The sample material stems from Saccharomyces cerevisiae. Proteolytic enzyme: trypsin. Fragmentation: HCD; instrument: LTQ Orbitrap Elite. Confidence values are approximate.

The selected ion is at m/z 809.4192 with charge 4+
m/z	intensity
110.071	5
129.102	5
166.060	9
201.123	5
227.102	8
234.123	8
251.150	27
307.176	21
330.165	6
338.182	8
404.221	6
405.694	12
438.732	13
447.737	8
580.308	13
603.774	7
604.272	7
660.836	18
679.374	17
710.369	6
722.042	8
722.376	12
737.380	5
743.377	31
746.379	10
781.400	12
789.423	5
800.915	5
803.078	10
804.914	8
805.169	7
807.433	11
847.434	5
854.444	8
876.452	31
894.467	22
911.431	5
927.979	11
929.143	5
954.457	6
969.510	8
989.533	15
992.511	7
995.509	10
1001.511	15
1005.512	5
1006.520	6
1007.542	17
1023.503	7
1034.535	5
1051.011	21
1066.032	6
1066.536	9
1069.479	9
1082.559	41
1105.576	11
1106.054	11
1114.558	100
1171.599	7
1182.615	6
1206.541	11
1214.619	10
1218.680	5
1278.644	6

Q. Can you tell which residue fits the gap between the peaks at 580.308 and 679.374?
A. The difference is 99.066, which corresponds to valine (V), residue mass 99.068.

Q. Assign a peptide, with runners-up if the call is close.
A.
1) IHSIEVQSLPEFFTNRIPSKTPEVYM[Oxidation]R, 0.99

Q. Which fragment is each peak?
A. immonium H 110.071 | int(SI) 201.123 | int(PE) 227.102 | b2 251.150 | int(SIE) 330.165 | b3 338.182 | b7++ 404.221 | y6++ 405.694 | b8-H2O++ 438.732 | b8++ 447.737 | b5 580.308 | b6 679.374 | y18+++ 743.377 | y6-CH4SO 746.379 | b7-H2O 789.423 | prec-H2O++++ 804.914 | prec-NH3++++ 805.169 | b7 807.433 | y7-CH4SO 847.434 | y14++ 854.444 | b8-H2O 876.452 | b8 894.467 | y7 911.431 | y15++ 927.979 | y16-CH4SO++ 969.510 | b9-H2O 989.533 | y16-H2O++ 992.511 | y25+++ 995.509 | y16++ 1001.511 | b9 1007.542 | y17++ 1066.032 | y17++ isotope 1066.536 | y18-CH4SO++ 1082.559 | y18-NH3++ 1106.054 | y18++ 1114.558 | y20-CH4SO++ 1182.615 | y20++ 1214.619 | y21++ 1278.644

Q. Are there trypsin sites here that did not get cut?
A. 2; cleavage was missed after R16 and K20.

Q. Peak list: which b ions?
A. b2, b3, b5, b6, b7, b8 and b9.

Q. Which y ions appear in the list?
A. y6, y7, y14, y15, y16, y17, y18, y20, y21 and y25.

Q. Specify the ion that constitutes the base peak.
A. At m/z 1114.558: y18++, corresponding to the last 18 residues (PEFFTNRIPSKTPEVYMR), charge 2+.